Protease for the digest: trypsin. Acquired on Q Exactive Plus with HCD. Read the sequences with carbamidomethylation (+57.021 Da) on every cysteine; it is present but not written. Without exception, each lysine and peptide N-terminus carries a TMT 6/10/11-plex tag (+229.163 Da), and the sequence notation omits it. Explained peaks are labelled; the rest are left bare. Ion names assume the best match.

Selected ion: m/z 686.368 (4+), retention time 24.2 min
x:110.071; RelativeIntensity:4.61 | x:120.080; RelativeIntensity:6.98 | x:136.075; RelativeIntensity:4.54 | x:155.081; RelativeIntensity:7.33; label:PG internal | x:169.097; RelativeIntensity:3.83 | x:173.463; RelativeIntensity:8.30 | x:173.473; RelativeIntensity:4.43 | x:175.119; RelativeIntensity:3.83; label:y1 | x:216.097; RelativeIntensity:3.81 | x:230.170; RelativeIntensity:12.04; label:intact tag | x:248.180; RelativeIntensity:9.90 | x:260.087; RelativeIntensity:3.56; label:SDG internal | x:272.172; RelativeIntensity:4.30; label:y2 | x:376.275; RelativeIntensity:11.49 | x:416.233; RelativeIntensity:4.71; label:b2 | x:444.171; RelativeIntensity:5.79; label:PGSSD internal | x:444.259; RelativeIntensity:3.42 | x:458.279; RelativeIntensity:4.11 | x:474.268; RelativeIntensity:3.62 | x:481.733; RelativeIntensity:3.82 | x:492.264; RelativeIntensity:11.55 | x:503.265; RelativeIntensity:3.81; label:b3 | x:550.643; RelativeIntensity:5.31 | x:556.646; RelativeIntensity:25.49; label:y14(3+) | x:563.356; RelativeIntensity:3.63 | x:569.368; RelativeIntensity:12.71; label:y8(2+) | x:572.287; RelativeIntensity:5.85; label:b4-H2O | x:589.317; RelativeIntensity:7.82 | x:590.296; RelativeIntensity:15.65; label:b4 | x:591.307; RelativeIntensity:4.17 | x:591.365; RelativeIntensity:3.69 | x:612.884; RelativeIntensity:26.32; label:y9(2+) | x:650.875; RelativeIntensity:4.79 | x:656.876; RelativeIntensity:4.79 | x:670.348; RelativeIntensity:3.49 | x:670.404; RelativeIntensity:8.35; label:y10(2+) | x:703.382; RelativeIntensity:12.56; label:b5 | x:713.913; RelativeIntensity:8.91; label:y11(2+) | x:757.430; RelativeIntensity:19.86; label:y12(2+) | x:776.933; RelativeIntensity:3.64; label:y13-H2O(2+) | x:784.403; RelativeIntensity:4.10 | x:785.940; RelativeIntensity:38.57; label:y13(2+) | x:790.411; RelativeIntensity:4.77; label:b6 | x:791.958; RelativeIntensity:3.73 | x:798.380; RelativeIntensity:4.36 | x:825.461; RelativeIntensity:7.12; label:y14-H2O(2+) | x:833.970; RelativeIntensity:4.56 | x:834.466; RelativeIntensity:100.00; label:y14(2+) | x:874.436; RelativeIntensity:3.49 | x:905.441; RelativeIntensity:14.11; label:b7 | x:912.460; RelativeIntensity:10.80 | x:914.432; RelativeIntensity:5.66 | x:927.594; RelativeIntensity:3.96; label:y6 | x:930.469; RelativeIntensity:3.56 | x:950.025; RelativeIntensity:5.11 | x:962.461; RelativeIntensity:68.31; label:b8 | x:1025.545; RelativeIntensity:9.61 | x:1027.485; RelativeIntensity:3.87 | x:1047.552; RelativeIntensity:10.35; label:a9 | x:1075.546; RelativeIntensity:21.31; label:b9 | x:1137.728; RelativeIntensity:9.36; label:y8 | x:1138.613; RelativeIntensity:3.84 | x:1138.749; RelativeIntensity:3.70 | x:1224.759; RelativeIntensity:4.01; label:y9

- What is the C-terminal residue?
  Arginine, symbol R.

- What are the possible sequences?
  ADSSLSDGLPGSSDSPLANIKPR
Estimated confidence: very strong

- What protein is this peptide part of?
  Putative WD repeat protein (CTHT_0047760, G0SAT9, Chaetomium thermophilum), residues 181 to 203.

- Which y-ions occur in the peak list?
  y1, y2, y6, y8, y9, y10, y11, y12, y13 and y14.

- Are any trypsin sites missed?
  No missed sites.